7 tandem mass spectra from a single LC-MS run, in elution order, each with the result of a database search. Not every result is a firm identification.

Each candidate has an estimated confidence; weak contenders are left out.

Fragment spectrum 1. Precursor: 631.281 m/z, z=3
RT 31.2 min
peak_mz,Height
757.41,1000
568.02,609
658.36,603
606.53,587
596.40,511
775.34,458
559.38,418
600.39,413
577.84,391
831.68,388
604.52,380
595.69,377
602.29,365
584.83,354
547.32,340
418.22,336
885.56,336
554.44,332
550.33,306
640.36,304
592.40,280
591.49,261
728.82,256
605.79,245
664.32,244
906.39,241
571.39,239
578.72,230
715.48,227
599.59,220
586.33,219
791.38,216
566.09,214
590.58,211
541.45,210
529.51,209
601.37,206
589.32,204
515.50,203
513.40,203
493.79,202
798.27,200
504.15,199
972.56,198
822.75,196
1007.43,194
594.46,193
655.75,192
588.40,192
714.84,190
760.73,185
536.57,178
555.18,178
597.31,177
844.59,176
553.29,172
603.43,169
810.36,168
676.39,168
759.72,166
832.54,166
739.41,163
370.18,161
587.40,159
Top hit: (+27.99)-RIADSSVQTDDEEGEGR
Est. probability: 0.85
Alternatives: none of these 0.15
Chemical formula: C73H118N24O35
Ion assignments: 418.22 y4+ | 493.79 b9++ | 504.15 y9++ | 547.32 y5+ | 553.29 b5-H2O+ | 571.39 b5+ | 640.36 b6-H2O+ | 658.36 b6+ | 676.39 y6+ | 739.41 b7-H2O+ | 757.41 b7+ | 791.38 y7+ | 885.56 b8+ | 906.39 y8+ | 1007.43 y9+

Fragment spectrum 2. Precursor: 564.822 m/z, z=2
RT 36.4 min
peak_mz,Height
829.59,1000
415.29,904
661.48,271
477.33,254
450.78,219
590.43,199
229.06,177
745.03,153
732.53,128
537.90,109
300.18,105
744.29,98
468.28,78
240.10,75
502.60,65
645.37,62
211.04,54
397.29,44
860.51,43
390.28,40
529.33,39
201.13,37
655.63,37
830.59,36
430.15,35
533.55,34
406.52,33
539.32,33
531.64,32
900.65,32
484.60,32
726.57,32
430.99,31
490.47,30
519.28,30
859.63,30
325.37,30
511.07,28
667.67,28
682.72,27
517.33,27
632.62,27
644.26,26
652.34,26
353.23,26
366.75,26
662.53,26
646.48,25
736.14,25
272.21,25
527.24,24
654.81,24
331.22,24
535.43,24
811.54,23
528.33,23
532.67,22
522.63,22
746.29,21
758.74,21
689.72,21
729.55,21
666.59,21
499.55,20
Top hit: (+27.99)-SLAPAAISSKR
Est. probability: 0.85
Alternatives: none of these 0.15
Chemical formula: C48H85N15O16
Organism: Mus musculus
Ion assignments: 201.13 a2+ | 229.06 b2+ | 272.21 a3+ | 300.18 b3+ | 390.28 y3+ | 397.29 b4+ | 415.29 y8++ | 450.78 y9++ | 468.28 b5+ | 477.33 y4+ | 539.32 b6+ | 590.43 y5+ | 652.34 b7+ | 661.48 y6+ | 662.53 y6+ M+1 | 732.53 y7+ | 811.54 y8-H2O+ | 829.59 y8+ | 830.59 y8+ M+1 | 900.65 y9+

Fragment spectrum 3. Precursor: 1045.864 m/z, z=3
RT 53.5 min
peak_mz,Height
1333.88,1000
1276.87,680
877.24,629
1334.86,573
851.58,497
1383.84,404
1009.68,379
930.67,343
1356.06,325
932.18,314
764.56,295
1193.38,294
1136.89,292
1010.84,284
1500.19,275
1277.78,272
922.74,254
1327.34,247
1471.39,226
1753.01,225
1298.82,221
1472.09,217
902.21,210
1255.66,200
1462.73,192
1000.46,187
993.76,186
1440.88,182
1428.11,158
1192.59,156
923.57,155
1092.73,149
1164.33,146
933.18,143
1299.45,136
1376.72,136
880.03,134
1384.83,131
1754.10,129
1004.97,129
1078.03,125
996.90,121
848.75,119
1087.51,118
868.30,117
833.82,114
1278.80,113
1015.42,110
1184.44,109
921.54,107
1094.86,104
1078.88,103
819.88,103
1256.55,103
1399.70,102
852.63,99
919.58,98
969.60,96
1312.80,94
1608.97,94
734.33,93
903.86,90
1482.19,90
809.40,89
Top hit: HGSGSGGPDLVQYQPQH(+57.02)GPGLSAPQGLAPLR
Est. probability: 0.75
Alternatives: none of these 0.25
Ion assignments: 764.56 y15++ | 851.58 y8+ | 852.63 y8+ M+1 | 877.24 y17++ | 902.21 b17++ | 921.54 b18-H2O++ | 922.74 y9+ | 923.57 y9+ M+1 | 930.67 b18++ | 932.18 y18-H2O++ | 1009.68 y10+ | 1010.84 y10+ M+1 | 1092.73 b12+ | 1255.66 b13+ or b25++ | 1276.87 y13+ | 1277.78 y13+ M+1 | 1298.82 y24++ | 1327.34 y25++ | 1333.88 y14+ | 1334.86 y14+ M+1 | 1356.06 y26++ | 1383.84 b14+ | 1384.83 b14+ M+1 | 1428.11 y28++ | 1471.39 y29++ | 1500.19 y30++ | 1608.97 b16+ | 1753.01 y17+ | 1754.10 y17+ M+1

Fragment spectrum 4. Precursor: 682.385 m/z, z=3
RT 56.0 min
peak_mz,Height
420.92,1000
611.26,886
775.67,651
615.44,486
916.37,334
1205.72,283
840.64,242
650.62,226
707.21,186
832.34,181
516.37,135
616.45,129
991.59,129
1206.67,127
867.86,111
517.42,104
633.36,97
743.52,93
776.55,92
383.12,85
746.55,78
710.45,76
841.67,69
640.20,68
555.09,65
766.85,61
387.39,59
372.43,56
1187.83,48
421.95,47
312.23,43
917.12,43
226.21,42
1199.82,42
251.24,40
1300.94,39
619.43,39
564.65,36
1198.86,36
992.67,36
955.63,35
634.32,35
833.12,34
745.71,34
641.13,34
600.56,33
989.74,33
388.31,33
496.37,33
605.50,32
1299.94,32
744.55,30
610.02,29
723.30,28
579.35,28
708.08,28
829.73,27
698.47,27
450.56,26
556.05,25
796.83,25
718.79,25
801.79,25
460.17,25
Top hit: (+27.99)-VSPAIHITAATDPKVEIVR
Est. probability: 0.85
Alternatives: none of these 0.15
Chemical formula: C91H153N25O28
Ion assignments: 312.23 b3+ | 372.43 y6++ | 383.12 b4+ | 387.39 y3+ | 420.92 y7++ | 496.37 b5+ | 516.37 y4+ | 611.26 y17+++ | 615.44 y5+ | 616.45 y5+ M+1 | 633.36 b6+ | 634.32 b6+ M+1 | 650.62 y12++ | 707.21 y13++ or b14-H2O++ | 743.52 y6+ | 744.55 y6+ M+1 | 746.55 b7+ | 775.67 y14++ | 832.34 y15++ | 840.64 y7+ | 841.67 y7+ M+1 | 867.86 y16++ | 916.37 y17++ | 955.63 y8+ | 989.74 b10+ | 1198.86 y11+ | 1205.72 b12+ | 1206.67 b12+ M+1

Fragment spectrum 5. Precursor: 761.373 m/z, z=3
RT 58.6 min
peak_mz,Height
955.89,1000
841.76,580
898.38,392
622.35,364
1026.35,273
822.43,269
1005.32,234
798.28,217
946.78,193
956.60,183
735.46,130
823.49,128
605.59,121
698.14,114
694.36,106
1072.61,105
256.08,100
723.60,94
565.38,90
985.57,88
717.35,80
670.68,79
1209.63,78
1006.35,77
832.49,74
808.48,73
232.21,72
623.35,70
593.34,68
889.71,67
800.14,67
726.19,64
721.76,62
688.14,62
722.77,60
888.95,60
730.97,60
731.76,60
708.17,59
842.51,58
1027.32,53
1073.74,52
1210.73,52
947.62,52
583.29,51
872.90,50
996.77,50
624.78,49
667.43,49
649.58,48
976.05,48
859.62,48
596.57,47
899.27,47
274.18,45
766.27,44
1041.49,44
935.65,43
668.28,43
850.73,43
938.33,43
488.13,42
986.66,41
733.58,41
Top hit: DSAVDLSSLK(+57.02)HSYSLGFADGR
Est. probability: 0.65
Alternatives: DSAVDLSSLKH(+57.02)SYSLGFADGR 0.05; none of these 0.30
These differ only in where the modification sits.
Ion assignments (top candidate): 232.21 y2+ | 256.08 b3-H2O+ | 274.18 b3+ | 565.38 y5+ | 605.59 y11++ | 622.35 y6+ | 623.35 y6+ M+1 | 649.58 b12++ | 694.36 y19+++ | 698.14 y12++ | 717.35 y7-H2O+ or y20-H2O+++ | 730.97 b13++ | 735.46 y7+ | 798.28 y14++ | 822.43 y8+ | 823.49 y8+ M+1 | 841.76 y15++ | 859.62 b16++ | 898.38 y16++ | 946.78 y17-H2O++ | 955.89 y17++ | 985.57 y9+ | 986.66 y9+ M+1 | 1005.32 y18++ | 1026.35 b19++ | 1072.61 y10+ | 1209.63 y11+

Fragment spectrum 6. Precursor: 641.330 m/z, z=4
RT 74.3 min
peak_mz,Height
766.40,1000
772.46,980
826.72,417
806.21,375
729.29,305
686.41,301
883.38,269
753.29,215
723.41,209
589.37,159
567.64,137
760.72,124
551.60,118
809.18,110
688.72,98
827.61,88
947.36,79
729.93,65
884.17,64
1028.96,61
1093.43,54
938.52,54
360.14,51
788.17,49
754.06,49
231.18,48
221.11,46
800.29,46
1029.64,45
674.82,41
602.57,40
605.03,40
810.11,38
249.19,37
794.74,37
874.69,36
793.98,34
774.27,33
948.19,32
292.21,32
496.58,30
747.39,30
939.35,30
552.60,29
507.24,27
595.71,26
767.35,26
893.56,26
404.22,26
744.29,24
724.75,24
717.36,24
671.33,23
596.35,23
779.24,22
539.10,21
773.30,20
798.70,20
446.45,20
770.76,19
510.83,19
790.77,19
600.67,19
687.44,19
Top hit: FTEEYQLFEELGK(+57.02)GAFSVVRR
Est. probability: 0.30
Alternatives: FTEEYQLFEE(+57.02)LGKGAFSVVRR 0.30; FTEEYQLFE(+57.02)ELGKGAFSVVRR 0.10; none of these 0.30
These differ only in where the modification sits.
Ion assignments (top candidate): 221.11 a2+ | 231.18 b2-H2O+ | 249.19 b2+ | 360.14 b3-H2O+ | 507.24 b4+ | 551.60 y14+++ | 567.64 y10++ | 589.37 y15+++ | 686.41 y17+++ | 688.72 y12++ | 723.41 y18-H2O+++ or y18-NH3+++ | 729.29 y18+++ | 753.29 y13++ | 772.46 y19+++ | 806.21 y20+++ | 826.72 y14++ | 883.38 y15++ or a7+

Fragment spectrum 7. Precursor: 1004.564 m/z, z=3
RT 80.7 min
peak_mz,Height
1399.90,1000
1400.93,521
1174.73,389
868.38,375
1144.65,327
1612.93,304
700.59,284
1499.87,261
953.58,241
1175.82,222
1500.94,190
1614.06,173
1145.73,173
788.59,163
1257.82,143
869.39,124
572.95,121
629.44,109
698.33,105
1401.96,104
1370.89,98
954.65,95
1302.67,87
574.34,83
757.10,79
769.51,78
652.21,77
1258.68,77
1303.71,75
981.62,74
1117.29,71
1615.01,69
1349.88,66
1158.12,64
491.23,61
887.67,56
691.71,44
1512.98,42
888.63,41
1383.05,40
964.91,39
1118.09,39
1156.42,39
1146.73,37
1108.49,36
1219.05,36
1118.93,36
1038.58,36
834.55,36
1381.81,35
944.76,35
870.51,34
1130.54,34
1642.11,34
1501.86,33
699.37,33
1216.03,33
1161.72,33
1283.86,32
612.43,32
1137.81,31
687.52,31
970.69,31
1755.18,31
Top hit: (+27.99)-GLVREDAVLYLLEIPKGETVTILAQSR
Est. probability: 0.80
Alternatives: none of these 0.20
Ion assignments: 572.95 b10++ | 574.34 y5+ | 629.44 b11++ | 687.52 y6+ | 698.33 b6+ | 699.37 b6+ M+1 | 700.59 y13++ | 757.10 y14++ | 769.51 b7+ | 788.59 y7+ | 868.38 b8+ | 869.39 b8+ M+1 | 887.67 y8+ | 953.58 a9+ | 981.62 b9+ | 1144.65 b10+ | 1145.73 b10+ M+1 | 1174.73 y11+ | 1175.82 y11+ M+1 | 1257.82 b11+ | 1258.68 b11+ M+1 | 1302.67 y12+ | 1303.71 y12+ M+1 | 1370.89 b12+ | 1381.81 y13-H2O+ | 1399.90 y13+ | 1400.93 y13+ M+1 | 1499.87 b13+ | 1500.94 b13+ M+1 | 1512.98 y14+ | 1612.93 b14+ | 1614.06 b14+ M+1 | 1642.11 y15+ | 1755.18 y16+

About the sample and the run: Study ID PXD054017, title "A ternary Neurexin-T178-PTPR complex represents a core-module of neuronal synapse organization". The study covers Mus musculus and Rattus norvegicus. Sample details: material: brain membrane fraction; treatment: affinity purification with anti-RTN4R; method: Orbitrap Elite, CID top10. Digested with trypsin. The fragment scans are low resolution (about ±0.5 m/z).